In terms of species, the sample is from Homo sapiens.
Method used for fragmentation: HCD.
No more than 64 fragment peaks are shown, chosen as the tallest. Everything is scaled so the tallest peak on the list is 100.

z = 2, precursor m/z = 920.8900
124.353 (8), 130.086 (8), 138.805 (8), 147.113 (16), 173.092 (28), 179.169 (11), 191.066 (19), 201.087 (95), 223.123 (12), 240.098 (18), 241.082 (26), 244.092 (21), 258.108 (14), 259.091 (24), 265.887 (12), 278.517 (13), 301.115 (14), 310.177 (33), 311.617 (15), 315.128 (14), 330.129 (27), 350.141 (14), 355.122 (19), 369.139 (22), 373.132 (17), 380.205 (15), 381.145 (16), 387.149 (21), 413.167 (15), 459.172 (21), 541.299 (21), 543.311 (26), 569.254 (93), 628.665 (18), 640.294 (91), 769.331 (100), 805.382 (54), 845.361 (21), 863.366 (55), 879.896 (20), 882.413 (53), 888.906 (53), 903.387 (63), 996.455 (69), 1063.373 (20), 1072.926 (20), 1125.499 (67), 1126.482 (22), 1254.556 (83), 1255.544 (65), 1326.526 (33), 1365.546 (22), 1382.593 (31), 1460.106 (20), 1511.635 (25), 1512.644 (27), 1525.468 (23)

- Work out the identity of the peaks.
  130.086 = y1-NH3 | 147.113 = y1 | 173.092 = a2 | 201.087 = b2 | 240.098 = internal-EQ-H2O | 241.082 = internal-EE-H2O | 244.092 = internal-EN | 258.108 = internal-EQ | 259.091 = internal-EE | 310.177 = y2 | 330.129 = b3 | 355.122 = internal-EEN-H2O | 369.139 = internal-EEQ-H2O | 373.132 = internal-EEN | 387.149 = internal-EEQ | 459.172 = b4 | 569.254 = y5 | 640.294 = y6 | 769.331 = y7 | 882.413 = y8 | 996.455 = y9 | 1125.499 = y10 | 1254.556 = y11 | 1382.593 = y12 | 1511.635 = y13 | 1512.644 = y13 iso1

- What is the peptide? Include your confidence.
  AEEEQEENLEASGDYK
ID confidence: confident
Other candidates: none found

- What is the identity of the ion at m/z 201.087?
  m/z 201.087 is due to b2, that is, the first 2 residues (AE), charge 1+.

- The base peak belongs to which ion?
  Ion: y7. m/z: 769.331. Corresponds to the last 7 residues (EASGDYK), charge 1+.